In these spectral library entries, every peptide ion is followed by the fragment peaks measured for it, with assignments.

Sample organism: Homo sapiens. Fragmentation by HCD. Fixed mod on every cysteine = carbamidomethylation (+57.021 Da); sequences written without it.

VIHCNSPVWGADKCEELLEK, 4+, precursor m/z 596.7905
169.133 26
170.061 18
171.113 27
175.119 8
187.071 8 internal-AD
203.102 20
226.118 9
231.097 35
251.150 23 internal-IH
258.145 34 y2-H2O
276.156 27 y2
294.181 8
333.657 17
347.659 9 b6-NH3++
350.217 10 b3
356.167 9 b6++
362.171 8
369.200 39
382.182 10
389.240 11 y3
395.686 27 b7-H2O++
396.181 29 b7-NH3++
404.692 10 b7++
481.159 8
484.225 31
487.562 31
488.231 18
502.321 10 y4
524.773 8 y8++
567.582 17
574.270 8
583.588 9
588.776 9
617.801 8 y10++
618.302 8 y10++ 13C
624.287 10 b5
634.315 9
646.313 82 y11++
693.313 36 b6-H2O
695.304 17
711.323 72 b6
713.321 9
730.351 21 y12-H2O++
730.845 27 y12-NH3++
735.839 9
738.364 19
739.354 92 y12++
739.855 100 y12++ 13C
748.366 8
783.389 8
789.390 8
837.425 36 y14++
838.413 26
863.393 23
907.440 48 b8
920.447 32 y7
921.437 9
962.460 29
963.477 20
1008.490 9
1023.499 93
1048.494 8
1164.560 8
1202.529 8
Conf.: near certain, 99%

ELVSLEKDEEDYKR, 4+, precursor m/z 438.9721
129.102 17
130.065 100
136.076 10 imm(Y)
159.092 7
159.113 4
166.086 5
170.060 20
173.129 36
175.119 16 y1
183.113 5
185.165 4
187.087 4
187.108 4
197.128 28
201.123 12
207.112 7
215.139 10 a2
225.124 5 b2-H2O
233.642 22 y3++
240.134 7
246.124 10
261.171 6
274.119 8
291.155 5 y4++
303.214 9 y2
307.116 4
322.187 6
346.109 10
346.673 4 y5-H2O++
349.234 2
355.159 2
365.110 5
373.614 8
374.116 16 internal-DEE
393.224 23
398.516 5
401.133 5
410.138 7
411.186 3
423.182 3
430.140 4
442.217 8 y10+++
442.553 10 y10+++ 13C
465.558 5
466.277 11 y3
471.229 48 y11+++
477.712 5 y7++
503.280 4
504.250 9 y12+++
504.587 10 y12+++ 13C
516.155 5
541.760 17 y8++
581.303 6 y4
597.278 21 y9-H2O++
602.352 10
606.280 23 y9++
616.341 4
651.304 2
662.820 13 y10++
687.194 4
706.338 24 y11++
747.231 5
839.386 7 y6
954.416 12 y7
Conf.: near certain, 99%

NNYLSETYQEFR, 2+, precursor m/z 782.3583
110.072 3
120.081 3 imm(F)
136.076 23 imm(Y)
142.060 1
147.113 1
167.045 2
175.119 9 y1
184.072 13
195.040 6
198.777 1
201.098 6 a2
212.066 18 b2-NH3
225.097 2
229.093 74 b2
249.160 6
250.119 2
260.106 1
322.187 15 y2
347.134 7
347.176 1
357.119 2
358.101 1
364.162 6 a3
374.145 2 b3-H2O
375.129 15 b3-NH3
392.156 68 b3
401.184 2
443.196 2
451.229 7 y3
460.219 5
488.215 3 b4-NH3
505.238 3 b4
562.277 2
579.289 7 y4
649.301 2
725.336 2 y11++
742.354 13 y5
799.368 2
843.399 20 y6
920.448 2
954.433 3 y7-H2O
972.435 19 y7
1041.462 7 y8-H2O
1059.474 100 y8
1061.492 11
1063.503 2
1154.550 2 y9-H2O
1155.541 6 y9-NH3
1172.559 60 y9
1335.616 18 y10
1462.412 2
Conf.: near certain, 99%